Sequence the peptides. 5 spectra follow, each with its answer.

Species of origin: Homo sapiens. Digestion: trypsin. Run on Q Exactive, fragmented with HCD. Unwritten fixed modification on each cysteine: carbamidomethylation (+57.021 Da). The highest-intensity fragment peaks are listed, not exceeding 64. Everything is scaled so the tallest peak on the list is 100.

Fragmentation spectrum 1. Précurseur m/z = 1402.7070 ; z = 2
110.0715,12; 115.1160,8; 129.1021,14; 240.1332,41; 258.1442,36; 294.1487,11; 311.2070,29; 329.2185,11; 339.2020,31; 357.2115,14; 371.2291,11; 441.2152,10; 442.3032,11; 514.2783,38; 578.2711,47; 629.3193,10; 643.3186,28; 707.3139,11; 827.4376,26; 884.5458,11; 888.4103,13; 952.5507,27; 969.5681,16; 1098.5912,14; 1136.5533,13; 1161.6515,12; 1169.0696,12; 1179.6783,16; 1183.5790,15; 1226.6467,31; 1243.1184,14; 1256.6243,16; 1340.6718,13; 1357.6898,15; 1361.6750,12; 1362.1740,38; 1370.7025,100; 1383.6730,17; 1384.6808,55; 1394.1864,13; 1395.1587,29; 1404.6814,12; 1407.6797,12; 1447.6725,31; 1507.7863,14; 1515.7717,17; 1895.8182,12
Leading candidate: VGTVIGSNKLEQMPSKEDAIEHFM(+15.99)K
Estimated probability: 90%
Matched intensity: 56%
Fragment ions: 294.1487 (y2), 441.2152 (y3), 578.2711 (y4), 707.3139 (y5), 1447.6725 (y12), 258.1442 (b3), 357.2115 (b4), 969.5681 (b10), 1357.6898 (b13), 514.2783 (y4-CH4SO), 643.3186 (y5-CH4SO), 827.4376 (y7-CH4SO), 240.1332 (b3-H2O), 339.2020 (b4-H2O), 952.5507 (b10-NH3), 1340.6718 (b13-NH3), 129.1021 (a2), 329.2185 (a4), 1370.7025 (prec-CH4SO++), 1394.1864 (prec-NH3++), 371.2291 (int(KLE)), 110.0715 (Imm-H)

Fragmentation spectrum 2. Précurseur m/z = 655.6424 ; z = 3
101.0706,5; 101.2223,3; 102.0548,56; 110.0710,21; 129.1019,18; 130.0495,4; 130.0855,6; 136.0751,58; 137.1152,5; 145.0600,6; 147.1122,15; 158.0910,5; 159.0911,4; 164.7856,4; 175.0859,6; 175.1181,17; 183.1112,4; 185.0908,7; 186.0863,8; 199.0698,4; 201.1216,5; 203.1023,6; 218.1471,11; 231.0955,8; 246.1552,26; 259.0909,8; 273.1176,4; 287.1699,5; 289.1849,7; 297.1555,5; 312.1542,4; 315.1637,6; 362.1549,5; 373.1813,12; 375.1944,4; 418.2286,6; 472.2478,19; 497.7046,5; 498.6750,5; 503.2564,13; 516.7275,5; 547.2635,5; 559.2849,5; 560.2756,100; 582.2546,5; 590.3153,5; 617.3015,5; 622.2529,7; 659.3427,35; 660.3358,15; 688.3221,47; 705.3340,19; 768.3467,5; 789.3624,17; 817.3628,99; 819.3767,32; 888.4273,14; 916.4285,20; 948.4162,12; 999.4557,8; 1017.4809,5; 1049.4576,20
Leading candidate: RSEVSEEVTENGTEEAAK
Estimated probability: 99%
Matched intensity: 50%
Fragment ions: 147.1122 (y1), 218.1471 (y2), 289.1849 (y3), 418.2286 (y4), 547.2635 (y5), 705.3340 (y7), 819.3767 (y8), 948.4162 (y9), 1049.4576 (y10), 373.1813 (b3), 472.2478 (b4), 559.2849 (b5), 688.3221 (b6), 817.3628 (b7), 916.4285 (b8), 1017.4809 (b9), 129.1019 (y1-H2O), 130.0855 (y1-NH3), 201.1216 (y2-NH3), 516.7275 (y10-NH3++), 999.4557 (b9-H2O), 789.3624 (a7), 273.1176 (int(NGT)), 102.0548 (Imm-E)

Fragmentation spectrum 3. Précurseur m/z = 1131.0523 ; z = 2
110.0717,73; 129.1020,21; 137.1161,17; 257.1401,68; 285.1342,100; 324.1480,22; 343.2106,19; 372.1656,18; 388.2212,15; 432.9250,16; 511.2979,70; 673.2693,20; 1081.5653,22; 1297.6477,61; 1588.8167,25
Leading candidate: HFSWDKYLEETNSLPAPAR
Estimated probability: 90%
Matched intensity: 69%
Fragment ions: 343.2106 (y3), 511.2979 (y5), 1588.8167 (y14), 285.1342 (b2), 372.1656 (b3), 673.2693 (b5), 257.1401 (a2), 110.0717 (Imm-H)

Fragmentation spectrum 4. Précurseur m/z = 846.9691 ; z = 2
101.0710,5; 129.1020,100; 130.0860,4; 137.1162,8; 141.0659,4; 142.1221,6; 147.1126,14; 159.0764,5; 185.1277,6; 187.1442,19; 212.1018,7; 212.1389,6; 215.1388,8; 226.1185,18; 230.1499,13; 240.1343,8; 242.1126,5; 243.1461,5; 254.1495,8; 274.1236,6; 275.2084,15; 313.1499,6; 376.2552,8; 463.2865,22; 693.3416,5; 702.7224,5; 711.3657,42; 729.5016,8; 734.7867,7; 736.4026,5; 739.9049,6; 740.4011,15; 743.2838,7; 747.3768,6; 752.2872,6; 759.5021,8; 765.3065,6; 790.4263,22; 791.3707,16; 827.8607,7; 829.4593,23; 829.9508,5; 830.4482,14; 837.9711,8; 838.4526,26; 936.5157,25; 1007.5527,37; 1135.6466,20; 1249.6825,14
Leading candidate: LTGTANKASLCISTKK
Estimated probability: 99%
Matched intensity: 60%
Fragment ions: 147.1126 (y1), 275.2084 (y2), 376.2552 (y3), 463.2865 (y4), 736.4026 (y6), 936.5157 (y8), 1007.5527 (y9), 1135.6466 (y10), 1249.6825 (y11), 739.9049 (y14++), 790.4263 (y15++), 215.1388 (b2), 129.1020 (y1-H2O), 130.0860 (y1-NH3), 254.1495 (b3-H2O), 187.1442 (a2), 838.4526 (prec-NH3++), 141.0659 (int(TG-H2O)), 159.0764 (int(TG)), 212.1389 (int(TK-H2O)), 230.1499 (int(TK)), 243.1461 (int(NK)), 274.1236 (int(LC))

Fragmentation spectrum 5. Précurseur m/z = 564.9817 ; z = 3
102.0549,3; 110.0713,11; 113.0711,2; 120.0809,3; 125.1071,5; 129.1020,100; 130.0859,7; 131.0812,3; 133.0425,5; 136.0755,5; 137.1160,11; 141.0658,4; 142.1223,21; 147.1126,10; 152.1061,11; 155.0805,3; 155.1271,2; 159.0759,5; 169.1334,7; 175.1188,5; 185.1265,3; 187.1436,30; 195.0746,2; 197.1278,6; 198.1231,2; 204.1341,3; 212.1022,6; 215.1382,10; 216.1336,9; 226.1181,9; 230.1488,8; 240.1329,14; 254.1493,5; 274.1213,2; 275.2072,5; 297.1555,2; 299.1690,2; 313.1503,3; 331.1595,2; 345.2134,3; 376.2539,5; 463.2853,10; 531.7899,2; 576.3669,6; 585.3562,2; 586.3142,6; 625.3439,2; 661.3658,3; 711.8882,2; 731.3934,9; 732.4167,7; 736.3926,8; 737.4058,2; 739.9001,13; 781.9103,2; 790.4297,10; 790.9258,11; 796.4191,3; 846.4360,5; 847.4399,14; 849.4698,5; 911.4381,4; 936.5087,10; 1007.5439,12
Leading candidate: LTGTANKASLCISTKK
Estimated probability: 99%
Matched intensity: 56%
Fragment ions: 147.1126 (y1), 275.2072 (y2), 376.2539 (y3), 463.2853 (y4), 576.3669 (y5), 736.3926 (y6), 849.4698 (y7), 936.5087 (y8), 1007.5439 (y9), 625.3439 (y11++), 739.9001 (y14++), 790.4297 (y15++), 215.1382 (b2), 129.1020 (y1-H2O), 130.0859 (y1-NH3), 731.3934 (y14-NH3++), 781.9103 (y15-NH3++), 197.1278 (b2-H2O), 254.1493 (b3-H2O), 187.1436 (a2), 331.1595 (int(TGTA)), 133.0425 (Imm-C(cam)), 790.9258 (y15++ 13C)